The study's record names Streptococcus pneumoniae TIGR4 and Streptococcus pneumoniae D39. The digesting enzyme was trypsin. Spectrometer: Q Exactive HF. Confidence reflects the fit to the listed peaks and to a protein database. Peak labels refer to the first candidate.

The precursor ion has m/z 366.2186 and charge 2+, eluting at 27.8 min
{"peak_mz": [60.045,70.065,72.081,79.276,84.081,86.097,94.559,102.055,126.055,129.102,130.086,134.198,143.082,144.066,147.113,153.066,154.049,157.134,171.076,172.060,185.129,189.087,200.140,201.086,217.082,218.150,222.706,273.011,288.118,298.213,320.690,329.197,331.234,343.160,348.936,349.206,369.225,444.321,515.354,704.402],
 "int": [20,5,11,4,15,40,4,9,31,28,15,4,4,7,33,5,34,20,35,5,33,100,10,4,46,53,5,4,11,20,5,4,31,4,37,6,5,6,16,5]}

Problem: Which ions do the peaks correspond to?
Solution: 60.045 a1, 84.081 immonium K-NH3, 86.097 immonium L/I, 102.055 immonium E, 129.102 y1-H2O, 130.086 y1-NH3, 147.113 y1, 157.134 AI-CO internal, 185.129 AI internal, 189.087 a2, 200.140 y2-H2O, 201.086 EA internal, 217.082 b2, 218.150 y2, 288.118 b3, 298.213 AII internal, 331.234 y3, 444.321 y4, 515.354 y5

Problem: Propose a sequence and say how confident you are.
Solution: SEAIIAK
P(correct): 0.99

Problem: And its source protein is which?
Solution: Large ribosomal subunit protein uL10 (rplJ, Q04JZ3, Streptococcus pneumoniae), residues 2 to 8.

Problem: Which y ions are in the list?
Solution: y1, y2, y3, y4 and y5.